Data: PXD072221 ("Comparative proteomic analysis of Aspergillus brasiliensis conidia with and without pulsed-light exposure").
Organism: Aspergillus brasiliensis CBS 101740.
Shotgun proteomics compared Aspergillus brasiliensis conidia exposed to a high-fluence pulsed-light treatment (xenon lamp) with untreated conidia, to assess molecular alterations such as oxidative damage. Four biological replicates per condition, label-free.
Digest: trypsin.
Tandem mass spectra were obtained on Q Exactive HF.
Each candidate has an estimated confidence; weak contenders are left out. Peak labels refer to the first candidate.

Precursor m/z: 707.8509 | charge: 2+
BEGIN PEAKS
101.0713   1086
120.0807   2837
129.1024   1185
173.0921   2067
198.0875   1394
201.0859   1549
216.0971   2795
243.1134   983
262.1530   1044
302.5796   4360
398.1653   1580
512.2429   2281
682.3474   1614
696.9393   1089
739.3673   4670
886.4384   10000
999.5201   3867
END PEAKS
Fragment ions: 262.1530 (y2 +SR) | 512.2429 (y4 +SY) | 682.3474 (y6 +GL) | 739.3673 (y7 +G) | 886.4384 (y8 +F) | 999.5201 (y9 +I) | 201.0859 (b2 +EA) | 398.1653 (b4-H2O) | 173.0921 (a2) | 198.0875 (internal-SQ-H2O) | 216.0971 (internal-SQ) | 101.0713 (imm. Q) | 120.0807 (imm. F)
Candidates, best first:
#1 EASQIFGGLSYSR (99%)
Precursor mass error: -1.1 ppm; Explained intensity: 83%; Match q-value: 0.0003; Species: Aspergillus brasiliensis; Observed mass: 1413.687 Da; Order not fixed by the main ion series: E1-A2, S3-Q4, G8-L9, S10-Y11, S12-R13